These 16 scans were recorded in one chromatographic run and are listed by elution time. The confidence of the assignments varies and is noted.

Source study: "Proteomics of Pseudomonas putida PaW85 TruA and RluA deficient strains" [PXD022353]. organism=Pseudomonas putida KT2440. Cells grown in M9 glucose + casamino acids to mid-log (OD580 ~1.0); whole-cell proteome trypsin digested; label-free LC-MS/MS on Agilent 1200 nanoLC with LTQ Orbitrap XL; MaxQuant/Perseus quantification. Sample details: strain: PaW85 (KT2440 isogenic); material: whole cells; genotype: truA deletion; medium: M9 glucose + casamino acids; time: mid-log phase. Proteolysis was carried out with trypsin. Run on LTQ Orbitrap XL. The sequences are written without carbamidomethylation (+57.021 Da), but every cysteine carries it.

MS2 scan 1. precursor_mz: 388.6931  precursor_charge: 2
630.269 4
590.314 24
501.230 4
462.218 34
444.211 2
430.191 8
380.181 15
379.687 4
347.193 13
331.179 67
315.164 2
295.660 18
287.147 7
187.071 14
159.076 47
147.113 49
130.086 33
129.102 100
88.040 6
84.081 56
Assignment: GEKDEAK
Reliability: confident, 99%
Backbone bonds with an ion: 4 of 6
Protein: DUF853 family protein (HX798_28570, A0A7Y7ZGV1)
Residues: 176-182
Protein's organism: Pseudomonas putida
Peaks accounted for: y(1)-H2O (129.102), imm. K-NH3 (84.081), y(1) (147.113), a(2) (159.076), y(4) (462.218), y(1)-NH3 (130.086), y(5) (590.314), y(5)²⁺ (295.660), parent-NH3²⁺ (380.181), b(2) (187.071), y(3) (347.193), b(4) (430.191), y(5)-NH3²⁺ (287.147), imm. D (88.040), parent-H2O²⁺ (379.687), b(6) (630.269), y(4)-H2O (444.211), b(3) (315.164)

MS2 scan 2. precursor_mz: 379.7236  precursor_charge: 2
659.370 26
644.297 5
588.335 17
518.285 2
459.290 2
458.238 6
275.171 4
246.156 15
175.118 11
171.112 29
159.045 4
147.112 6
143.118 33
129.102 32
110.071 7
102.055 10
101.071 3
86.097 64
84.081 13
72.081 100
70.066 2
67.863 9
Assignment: VAEALQK
Reliability: fairly confident, 95%
Backbone bonds with an ion: 5 of 6
Protein: Protein-export membrane protein SecF (secF, Q88PL4)
Residues: 96-102
Protein's organism: Pseudomonas putida
Peaks accounted for: imm. V (72.081), imm. L/I (86.097), a(2) (143.118), y(1)-H2O (129.102), b(2) (171.112), y(6) (659.370), y(5) (588.335), imm. K-NH3 (84.081), imm. E (102.055), y(1) (147.112), y(2) (275.171), imm. Q (101.071), y(4) (459.290)

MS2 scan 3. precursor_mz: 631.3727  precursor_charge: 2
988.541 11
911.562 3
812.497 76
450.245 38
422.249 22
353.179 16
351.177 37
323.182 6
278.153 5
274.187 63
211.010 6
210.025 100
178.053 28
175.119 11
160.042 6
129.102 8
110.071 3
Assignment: VGGHVPVKVDVR
Reliability: fairly confident, 90%
Backbone bonds with an ion: 4 of 11
Protein: DNA-binding transcriptional regulator NtrC (glnG, Q88CY1)
Residues: 265-276
Protein's organism: Pseudomonas putida
Peaks accounted for: y(7) (812.497), y(2) (274.187), b(5) (450.245), b(4) (351.177), a(5) (422.249), y(1) (175.119), a(2) (129.102), a(4) (323.182), y(8) (911.562), imm. H (110.071)

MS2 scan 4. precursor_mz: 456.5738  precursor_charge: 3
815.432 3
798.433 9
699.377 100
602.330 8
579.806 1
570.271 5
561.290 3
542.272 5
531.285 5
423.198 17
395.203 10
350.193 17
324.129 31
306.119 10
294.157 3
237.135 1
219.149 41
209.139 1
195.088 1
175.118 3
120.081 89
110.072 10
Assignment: FVEGHVPAEQVR
Reliability: confident, 99%
Backbone bonds with an ion: 6 of 11
Peaks accounted for: y(6) (699.377), imm. F (120.081), a(2) (219.149), int. EGH (324.129), int. VEGH (423.198), y(6)²⁺ (350.193), int. EGH-H2O (306.119), imm. H (110.072), y(7) (798.433), y(5) (602.330), b(5) (570.271), a(5) (542.272), y(4) (531.285), y(1) (175.118), y(10)²⁺ (561.290), int. GHV (294.157), int. GH (195.088), int. HV (237.135), int. HV-CO (209.139)

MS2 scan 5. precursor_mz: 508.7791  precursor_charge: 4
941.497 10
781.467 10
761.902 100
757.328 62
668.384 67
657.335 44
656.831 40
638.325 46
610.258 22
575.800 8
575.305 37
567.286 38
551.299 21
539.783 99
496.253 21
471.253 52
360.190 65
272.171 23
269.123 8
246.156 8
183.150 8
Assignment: GPNLKPLYAHCLGGGPKPR
Reliability: confident, 99%
Backbone bonds with an ion: 9 of 18
Protein: FAD dependent oxidoreductase domain-containing protein (PP_4931, Q88D96)
Residues: 235-253
Protein's organism: Pseudomonas putida
Peaks accounted for: y(14)²⁺ (761.902), y(10)²⁺ (539.783), y(7) (668.384), y(10)³⁺ (360.190), y(9)²⁺ (471.253), y(12)²⁺ M+1 (657.335), y(12)²⁺ (656.831), y(11)²⁺ (575.305), y(2) (272.171), y(9) (941.497), y(8) (781.467), b(3) (269.123)
Another precursor seems to contribute: HEQSAGFMAATYGR (3+, m/z 509.23): y(4) (496.253), y(5) (567.286), b(6) (610.258), y(6) (638.325), b(7) (757.328)

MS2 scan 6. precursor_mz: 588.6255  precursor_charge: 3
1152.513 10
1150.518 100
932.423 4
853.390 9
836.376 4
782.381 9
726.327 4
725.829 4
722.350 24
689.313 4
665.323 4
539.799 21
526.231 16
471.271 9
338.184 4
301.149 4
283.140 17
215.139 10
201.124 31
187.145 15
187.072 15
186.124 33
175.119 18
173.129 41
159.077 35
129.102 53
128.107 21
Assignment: VTIDGKPAEMGPTEYR
Reliability: confident, 99%
Backbone bonds with an ion: 8 of 15
Protein: Phosphate regulon transcriptional regulatory protein PhoB (phoB, Q88C63)
Residues: 160-175
Protein's organism: Pseudomonas putida
Peaks accounted for: y(10) (1150.518), a(2) (173.129), int. GK (186.124), b(2) (201.124), y(6) (722.350), y(1) (175.119), int. TI-CO (187.145), int. TI (215.139), y(7) (853.390), y(14)²⁺ (782.381), y(5) (665.323), y(13)²⁺ M+1 (726.327), y(13)²⁺ (725.829), y(7)-NH3 (836.376), int. DGK (301.149), y(2) (338.184)

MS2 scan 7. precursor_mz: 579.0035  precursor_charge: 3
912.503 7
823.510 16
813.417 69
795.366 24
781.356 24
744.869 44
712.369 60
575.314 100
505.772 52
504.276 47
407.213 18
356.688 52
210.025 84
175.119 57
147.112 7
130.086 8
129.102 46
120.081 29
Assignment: KRPNLTIVTHALTDR
Reliability: fairly confident, 90%
Backbone bonds with an ion: 6 of 14
Protein: Oxygen-dependent choline dehydrogenase (betA, Q88CW6)
Residues: 212-226
Protein's organism: Pseudomonas putida
Peaks accounted for: y(5) (575.314), y(7) (813.417), y(6) (712.369), y(1) (175.119), y(6)²⁺ (356.688), y(4) (504.276), y(7)²⁺ (407.213), b(7) (823.510), y(8) (912.503)

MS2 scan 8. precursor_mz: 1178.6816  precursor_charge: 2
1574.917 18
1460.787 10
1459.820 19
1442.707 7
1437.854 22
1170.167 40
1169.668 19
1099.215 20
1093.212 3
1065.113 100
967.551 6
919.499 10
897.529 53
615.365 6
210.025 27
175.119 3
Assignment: NIPVGSTIHGIELKPGKGAQIAR
Reliability: fairly confident, 90%
Backbone bonds with an ion: 6 of 22
Protein: Large ribosomal subunit protein uL2 (rplB, Q88QN2)
Residues: 135-157
Protein's organism: Pseudomonas putida
Peaks accounted for: y(21)²⁺ (1065.113), y(9) (897.529), parent-NH3²⁺ (1170.167), y(14) (1437.854), b(14) (1459.820), parent-H2O²⁺ (1169.668), y(15) (1574.917), b(9) (919.499), y(6) (615.365), y(1) (175.119)

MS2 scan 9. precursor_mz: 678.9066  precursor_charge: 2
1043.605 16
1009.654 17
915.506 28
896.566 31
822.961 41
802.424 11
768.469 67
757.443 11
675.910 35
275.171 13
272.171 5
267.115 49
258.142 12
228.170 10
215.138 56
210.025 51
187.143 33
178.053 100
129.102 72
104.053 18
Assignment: TLVKLEVLADQK
Reliability: confident, 99%
Backbone bonds with an ion: 6 of 11
Protein: Thiazole synthase (thiG, Q88CS6)
Residues: 109-120
Protein's organism: Pseudomonas putida
Peaks accounted for: y(1)-H2O (129.102), b(2) (215.138), a(2) (187.143), b(8) (896.566), y(8) (915.506), y(9) (1043.605), y(2) (275.171), y(2)-NH3 (258.142), y(7) (802.424)

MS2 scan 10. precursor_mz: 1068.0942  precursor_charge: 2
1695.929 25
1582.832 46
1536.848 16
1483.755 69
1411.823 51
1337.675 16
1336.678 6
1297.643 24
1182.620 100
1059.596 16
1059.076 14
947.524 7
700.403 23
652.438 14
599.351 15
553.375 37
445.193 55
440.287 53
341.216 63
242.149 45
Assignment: LQVVLVSVDPNRDTPNQLK
Reliability: confident, 99%
Backbone bonds with an ion: 9 of 18
Protein: Electron transport protein SCO1/SenC (PP_0111, Q88RL8)
Residues: 110-128
Protein's organism: Pseudomonas putida
Peaks accounted for: y(10) (1182.620), y(13) (1483.755), b(3) (341.216), b(4) (440.287), y(14) (1582.832), b(2) (242.149), b(5) (553.375), y(15) (1695.929), y(11) (1297.643), y(6) (700.403), b(14) (1536.848), parent-NH3²⁺ (1059.596), y(5) (599.351), parent-H2O²⁺ (1059.076), b(6) (652.438), y(17)²⁺ (947.524)

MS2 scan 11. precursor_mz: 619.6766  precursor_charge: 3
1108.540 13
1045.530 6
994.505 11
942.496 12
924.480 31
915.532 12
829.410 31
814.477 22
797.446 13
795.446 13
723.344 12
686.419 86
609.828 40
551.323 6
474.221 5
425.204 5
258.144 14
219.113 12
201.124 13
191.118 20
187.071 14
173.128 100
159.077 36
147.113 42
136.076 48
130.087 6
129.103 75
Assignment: DATGGLKDALTQGAQLAVK
Reliability: leaning, 65%
Could also be: DATGGLKDALTQGAQIAVK [doubtful, 25%]
The sequence fits with Ile and with Leu.
Peaks accounted for under the best match: y(7) (686.419), y(1)-H2O (129.103), y(1) (147.113), a(2) (159.077), b(10)-H2O (924.480), b(9) (829.410), y(8) (814.477), b(2) (187.071), y(8)-NH3 (797.446), b(10) (942.496), y(9) (915.532), y(1)-NH3 (130.087)

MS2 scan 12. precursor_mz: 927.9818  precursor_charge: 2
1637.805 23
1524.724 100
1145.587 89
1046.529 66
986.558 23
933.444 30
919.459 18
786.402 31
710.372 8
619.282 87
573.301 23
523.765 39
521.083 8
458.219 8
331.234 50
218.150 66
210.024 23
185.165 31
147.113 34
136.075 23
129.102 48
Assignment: RFEADGVSAIVYTDIAK
Reliability: fairly confident, 90%
Backbone bonds with an ion: 7 of 16
Protein: 1-(5-phosphoribosyl)-5-[(5-phosphoribosylamino)methylideneamino] imidazole-4-carboxamide isomerase (hisA, Q88R42)
Residues: 155-171
Protein's organism: Pseudomonas putida
Peaks accounted for: b(14) (1524.724), b(11) (1145.587), b(5) (619.282), y(2) (218.150), b(10) (1046.529), y(3) (331.234), y(1)-H2O (129.102), b(10)²⁺ (523.765), y(1) (147.113), b(9) (933.444), b(15) (1637.805), b(11)²⁺ (573.301), imm. Y (136.075), parent-NH3²⁺ (919.459), y(6) (710.372), b(9)-H2O²⁺ (458.219)

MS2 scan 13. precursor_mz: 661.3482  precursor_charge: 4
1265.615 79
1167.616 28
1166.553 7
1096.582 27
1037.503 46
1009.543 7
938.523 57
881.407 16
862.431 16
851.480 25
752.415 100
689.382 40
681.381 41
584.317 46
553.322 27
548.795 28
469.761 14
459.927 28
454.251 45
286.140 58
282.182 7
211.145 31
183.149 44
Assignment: VGEVFSRFDVEPLASASVAQVHAAR
Reliability: confident, 99%
Backbone bonds with an ion: 12 of 24
Protein: Probable protein kinase UbiB (ubiB, A5WA47)
Residues: 120-144
Protein's organism: Pseudomonas putida
Peaks accounted for: y(7) (752.415), b(11) (1265.615), b(3) (286.140), y(9) (938.523), b(9) (1037.503), y(12)²⁺ (584.317), y(4) (454.251), int. PL-CO (183.149), y(6) (681.381), y(14)²⁺ (689.382), int. PL (211.145), y(14)³⁺ (459.927), y(11)²⁺ (548.795), y(12) (1167.616), y(5) (553.322), y(11) (1096.582), y(8) (851.480), y(9)²⁺ (469.761), int. PLA (282.182), y(10) (1009.543)

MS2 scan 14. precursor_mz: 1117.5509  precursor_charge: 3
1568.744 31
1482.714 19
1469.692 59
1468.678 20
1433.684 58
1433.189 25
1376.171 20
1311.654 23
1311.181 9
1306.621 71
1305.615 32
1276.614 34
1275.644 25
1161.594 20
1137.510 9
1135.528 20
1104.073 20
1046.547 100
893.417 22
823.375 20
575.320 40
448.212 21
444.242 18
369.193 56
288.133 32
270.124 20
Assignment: WTVVDEADLDDPAIETWLDKIKDTHPEAK
Reliability: fairly confident, 90%
Backbone bonds with an ion: 9 of 28
Protein: Transcription termination/antitermination protein NusA (nusA, Q88DV6)
Residues: 62-90
Protein's organism: Pseudomonas putida
Peaks accounted for: y(18)²⁺ (1046.547), y(25)²⁺ M+1 (1433.684), b(3)-H2O (369.193), y(10)-NH3²⁺ (575.320), b(2) (288.133), y(22)²⁺ (1275.644), y(25)²⁺ (1433.189), y(19)²⁺ (1104.073), y(20)²⁺ (1161.594), b(2)-H2O (270.124), y(26)²⁺ (1482.714), y(4) (444.242), y(23)²⁺ (1311.181)

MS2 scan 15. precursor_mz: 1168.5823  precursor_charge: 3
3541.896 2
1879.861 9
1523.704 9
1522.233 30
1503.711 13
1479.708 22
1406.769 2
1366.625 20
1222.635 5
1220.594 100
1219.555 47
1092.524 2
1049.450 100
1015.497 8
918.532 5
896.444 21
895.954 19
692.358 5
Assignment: IAAIEGHWENVPGEPTPLILFGIPDMEAETTR
Reliability: tentative, 60%
Could also be: none of these [tentative, 40%]
Peaks accounted for: y(9) (1049.450), b(11) (1220.594), y(11) (1219.555), y(13) (1479.708), y(12) (1366.625), b(14) (1503.711)

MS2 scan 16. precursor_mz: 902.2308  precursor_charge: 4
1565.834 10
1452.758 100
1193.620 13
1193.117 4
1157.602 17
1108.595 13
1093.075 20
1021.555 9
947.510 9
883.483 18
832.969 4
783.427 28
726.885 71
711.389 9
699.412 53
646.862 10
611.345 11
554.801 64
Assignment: HKLAISTLEDLAEGSFQTVIPEIDAIDPAKVER
Reliability: fairly confident, 90%
Backbone bonds with an ion: 10 of 32
Protein: 2-oxoglutarate dehydrogenase E1 component (sucA, Q88FA9)
Residues: 792-824
Protein's organism: Pseudomonas putida
Peaks accounted for: y(13) (1452.758), y(13)²⁺ (726.885), b(10)²⁺ (554.801), y(6) (699.412), y(20)²⁺ (1093.075), y(16)²⁺ (883.483), y(21)²⁺ (1157.602), b(10) (1108.595), b(11)²⁺ (611.345), b(12)²⁺ (646.862), b(15) (1565.834), y(17)²⁺ (947.510), b(13)²⁺ (711.389), y(15)²⁺ (832.969), y(22)²⁺ (1193.117)